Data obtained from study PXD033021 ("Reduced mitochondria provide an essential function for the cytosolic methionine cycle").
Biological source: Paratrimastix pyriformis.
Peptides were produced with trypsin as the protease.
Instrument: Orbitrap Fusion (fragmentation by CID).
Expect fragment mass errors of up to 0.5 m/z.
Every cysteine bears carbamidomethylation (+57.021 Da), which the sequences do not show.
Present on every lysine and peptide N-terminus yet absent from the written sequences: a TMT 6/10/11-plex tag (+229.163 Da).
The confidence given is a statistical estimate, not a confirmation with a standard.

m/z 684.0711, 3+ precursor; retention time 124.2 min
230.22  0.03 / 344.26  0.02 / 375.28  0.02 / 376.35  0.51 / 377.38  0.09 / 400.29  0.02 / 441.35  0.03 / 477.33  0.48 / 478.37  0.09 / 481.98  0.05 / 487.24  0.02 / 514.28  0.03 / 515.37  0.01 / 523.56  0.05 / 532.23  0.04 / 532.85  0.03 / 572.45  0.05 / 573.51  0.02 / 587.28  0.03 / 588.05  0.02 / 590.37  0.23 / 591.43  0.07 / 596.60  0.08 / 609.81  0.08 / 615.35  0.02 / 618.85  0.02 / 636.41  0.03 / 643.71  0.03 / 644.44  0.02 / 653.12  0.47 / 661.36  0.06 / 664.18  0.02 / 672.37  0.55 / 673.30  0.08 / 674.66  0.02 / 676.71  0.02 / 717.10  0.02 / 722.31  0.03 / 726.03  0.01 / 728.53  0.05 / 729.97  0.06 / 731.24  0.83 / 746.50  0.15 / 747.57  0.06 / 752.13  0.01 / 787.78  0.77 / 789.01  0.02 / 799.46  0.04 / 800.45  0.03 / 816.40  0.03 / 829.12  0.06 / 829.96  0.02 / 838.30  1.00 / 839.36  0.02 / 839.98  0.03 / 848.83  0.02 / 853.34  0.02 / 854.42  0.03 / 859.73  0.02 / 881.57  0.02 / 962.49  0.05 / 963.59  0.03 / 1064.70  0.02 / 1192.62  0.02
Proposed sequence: NPSSALYTQLGVLTK
Estimated confidence: 99%
Other contenders: none
PTMs: only the fixed ones | Formula: C87[13C]8H158N20[15N]2O27 | Precursor mass error: +1.9 ppm | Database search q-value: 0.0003 | Protein match: Ribosome biogenesis protein NSA2 (PAPYR_5619, A0ABQ8UME6) | Stretches of unproven order: A5-L6, G11-V12
Ion assignments:
y1 376.35
y2 477.33
y3 590.37
y5 746.50
y6 859.73
b1 344.26
b2 441.35
b4 615.35
b6 799.46
b7 962.49
b7^2 481.98
b8^2 532.23
b10^2 653.12
b12^2 731.24
b13^2 787.78
b14^2 838.30
y3-H2O 572.45
y5-H2O 728.53
b11-H2O^2 672.37
y1+i 377.38
y2+i 478.37
y3-H2O+i 573.51
y3+i 591.43
y5+i 747.57
b6+i 800.45
b7+i 963.59